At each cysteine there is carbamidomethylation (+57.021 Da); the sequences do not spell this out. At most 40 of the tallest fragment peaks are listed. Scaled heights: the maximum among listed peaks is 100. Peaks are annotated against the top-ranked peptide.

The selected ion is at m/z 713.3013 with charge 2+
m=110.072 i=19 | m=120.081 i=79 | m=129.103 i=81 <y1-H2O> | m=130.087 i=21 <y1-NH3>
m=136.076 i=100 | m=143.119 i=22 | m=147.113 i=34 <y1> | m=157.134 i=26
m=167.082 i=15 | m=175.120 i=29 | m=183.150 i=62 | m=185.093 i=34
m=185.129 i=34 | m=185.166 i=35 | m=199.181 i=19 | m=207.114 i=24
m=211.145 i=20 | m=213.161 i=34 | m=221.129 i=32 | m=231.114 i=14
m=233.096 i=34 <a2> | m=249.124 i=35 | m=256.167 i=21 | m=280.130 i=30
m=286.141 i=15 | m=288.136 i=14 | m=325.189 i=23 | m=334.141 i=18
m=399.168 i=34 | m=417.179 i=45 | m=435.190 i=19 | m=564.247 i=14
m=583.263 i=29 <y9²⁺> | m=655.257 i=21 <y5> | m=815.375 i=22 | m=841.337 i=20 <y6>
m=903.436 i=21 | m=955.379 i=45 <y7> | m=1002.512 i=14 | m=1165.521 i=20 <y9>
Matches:
  EMPINWCTSCK [0.99]
Mods: only the fixed ones
Molecular formula: C59H92N16O19S3
Calculated mass: 1424.5887 Da
Intensity explained: 25%

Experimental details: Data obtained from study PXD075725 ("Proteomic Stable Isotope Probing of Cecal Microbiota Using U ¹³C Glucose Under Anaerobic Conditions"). Recorded for this sample: organism: mouse cecal microbiota; treatment: 100% U-13C glucose labelling; medium: deoxygenated M9 medium with 0.3 g/L sodium thioglycolate; setting: anaerobic incubation. Digestion protease: trypsin. Measured on Orbitrap Fusion Lumos (HCD).